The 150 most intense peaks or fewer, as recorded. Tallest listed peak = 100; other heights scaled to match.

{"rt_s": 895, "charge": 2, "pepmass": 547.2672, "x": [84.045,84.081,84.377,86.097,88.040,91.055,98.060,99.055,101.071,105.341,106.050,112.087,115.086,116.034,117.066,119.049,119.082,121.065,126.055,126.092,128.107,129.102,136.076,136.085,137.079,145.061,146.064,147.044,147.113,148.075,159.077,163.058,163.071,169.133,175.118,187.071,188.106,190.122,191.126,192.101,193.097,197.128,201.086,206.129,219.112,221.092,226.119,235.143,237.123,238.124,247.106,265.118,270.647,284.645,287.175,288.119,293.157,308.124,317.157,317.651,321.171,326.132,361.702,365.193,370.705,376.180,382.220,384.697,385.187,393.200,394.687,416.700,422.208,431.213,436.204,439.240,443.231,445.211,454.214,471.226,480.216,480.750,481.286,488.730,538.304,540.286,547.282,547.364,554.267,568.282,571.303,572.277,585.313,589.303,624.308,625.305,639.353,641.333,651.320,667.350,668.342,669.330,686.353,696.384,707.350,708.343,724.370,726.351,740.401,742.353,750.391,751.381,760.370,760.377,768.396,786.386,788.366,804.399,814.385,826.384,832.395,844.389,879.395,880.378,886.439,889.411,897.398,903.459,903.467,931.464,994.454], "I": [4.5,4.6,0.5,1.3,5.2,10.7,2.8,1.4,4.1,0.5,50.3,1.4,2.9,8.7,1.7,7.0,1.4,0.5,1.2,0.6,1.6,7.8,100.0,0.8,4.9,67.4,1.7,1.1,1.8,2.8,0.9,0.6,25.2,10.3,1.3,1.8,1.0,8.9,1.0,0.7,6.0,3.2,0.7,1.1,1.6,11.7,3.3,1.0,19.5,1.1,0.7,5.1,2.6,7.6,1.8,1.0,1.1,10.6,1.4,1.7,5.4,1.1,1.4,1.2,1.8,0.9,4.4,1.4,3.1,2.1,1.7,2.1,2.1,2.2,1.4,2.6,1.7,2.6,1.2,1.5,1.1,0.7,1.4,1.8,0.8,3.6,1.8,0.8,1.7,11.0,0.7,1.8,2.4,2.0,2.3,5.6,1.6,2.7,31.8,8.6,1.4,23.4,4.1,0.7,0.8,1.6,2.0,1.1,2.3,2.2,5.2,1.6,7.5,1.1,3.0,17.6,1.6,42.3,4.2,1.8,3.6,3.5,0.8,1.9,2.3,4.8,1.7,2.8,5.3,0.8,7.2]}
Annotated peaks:
106.05	y(1) +S
163.07	y(2) +G
326.13	y(3) +Y
897.40	y(8)
994.45	y(9) +P
197.13	b(2) +VP
481.29	b(4) +QR
538.30	b(5) +G
667.35	b(6) +E
768.40	b(7) +T
384.70	b(7)++
931.46	b(8) +Y
88.04	y(1)-H2O
145.06	y(2)-H2O
308.12	y(3)-H2O
879.40	y(8)-H2O
880.38	y(8)-NH3
488.73	y(9)-H2O++
750.39	b(7)-H2O
751.38	b(7)-NH3
169.13	a(2)
639.35	a(6)
740.40	a(7)
903.47	a(8)
159.08	internal-GE-CO
187.07	internal-GE
193.10	internal-YG-CO
221.09	internal-YG
226.12	internal-PQ
237.12	internal-TY-CO
247.11	internal-TY-H2O
265.12	internal-TY
288.12	internal-GET
382.22	internal-PQR
439.24	internal-PQRG
471.23	internal-QRGE
568.28	internal-PQRGE
669.33	internal-PQRGET
84.05	E-H2O immonium
101.07	Q immonium
112.09	R-NH3 immonium
136.08	Y immonium
137.08	Y immonium isotope
146.06	y(2)-H2O isotope
238.12	internal-TY-CO isotope
Sequence: VPQRGETYGS (secure, 99%)
Modifications: none | Formula: C46H72N14O17 | Precursor mass error: -0.1 ppm | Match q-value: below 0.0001 | Source protein: Chain length determinant family protein (BG04_3434, A0A0B6ARP9) | Taxon: Priestia megaterium | Precursor neutral mass: 1092.520 Da | Residues the ladder does not order: Q3-R4

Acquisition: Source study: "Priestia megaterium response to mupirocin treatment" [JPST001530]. The specimen is from Priestia megaterium NBRC 15308 = ATCC 14581. The sample: strain: NBRC 15308 (ATCC 14581). The digest was prepared with trypsin. Measured on Q Exactive.